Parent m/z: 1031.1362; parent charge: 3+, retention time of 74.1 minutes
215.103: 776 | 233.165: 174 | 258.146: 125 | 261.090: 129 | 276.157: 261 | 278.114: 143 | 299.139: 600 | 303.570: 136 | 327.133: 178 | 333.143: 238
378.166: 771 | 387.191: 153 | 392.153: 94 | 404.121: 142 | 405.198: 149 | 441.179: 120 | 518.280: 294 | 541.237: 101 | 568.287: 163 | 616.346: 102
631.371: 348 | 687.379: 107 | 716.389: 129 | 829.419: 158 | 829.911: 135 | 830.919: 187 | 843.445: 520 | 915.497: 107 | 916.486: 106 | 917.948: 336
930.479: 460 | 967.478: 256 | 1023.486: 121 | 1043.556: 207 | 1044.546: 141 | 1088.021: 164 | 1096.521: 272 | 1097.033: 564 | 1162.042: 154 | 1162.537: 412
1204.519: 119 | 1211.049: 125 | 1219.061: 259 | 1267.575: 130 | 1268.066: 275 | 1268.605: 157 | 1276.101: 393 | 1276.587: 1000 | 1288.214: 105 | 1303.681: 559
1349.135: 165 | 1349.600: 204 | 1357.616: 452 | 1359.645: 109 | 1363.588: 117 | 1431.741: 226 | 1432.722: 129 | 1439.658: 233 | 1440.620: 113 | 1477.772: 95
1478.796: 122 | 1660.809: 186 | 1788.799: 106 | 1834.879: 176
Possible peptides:
  DVYYNNMEEVC[Propionamide]GGDKPYLSPDILEEK | near certain, 99%
Mods: propionamide on C11; Bonds covered: 18 of 25; Protein: Atlastin GTPase 3 (ATL3, A0AAA9TZB6); Species: Bos taurus
Peak assignments: b2 (215.103); y2-H2O (258.146); internal-ME (261.090); y2 (276.157); internal-YN (278.114); internal-YY-CO (299.139); internal-YY (327.133); b3 (378.166); y3-H2O (387.191); internal-YNN (392.153); internal-C[Propionamide]GGD (404.121); y3 (405.198); internal-YYN (441.179); y4 (518.280); b4 (541.237); y5 (631.371); y12++ (716.389); y15++ (830.919); y7 (843.445); y16++ (917.948); y8 (930.479); y17++ (967.478); y18-NH3++ (1023.486); y9 (1043.556); y19-NH3++ (1088.021); y19++ (1096.521); y20++ (1162.042); y20++ iso1 (1162.537); y21++ (1219.061); y22-NH3++ (1267.575); y22-NH3++ iso1 (1268.066); y22++ (1276.101); y11 (1303.681); y23++ (1357.616); y16 (1834.879)

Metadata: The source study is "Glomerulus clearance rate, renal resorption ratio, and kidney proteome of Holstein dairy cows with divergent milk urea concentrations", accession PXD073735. Sample organism: Bos taurus. The sample: strain: German Holstein; material: kidney cortex and medulla; medium: total mixed ration, 15% crude protein. Enzymatic digestion was performed using trypsin. The data come from Q Exactive HF.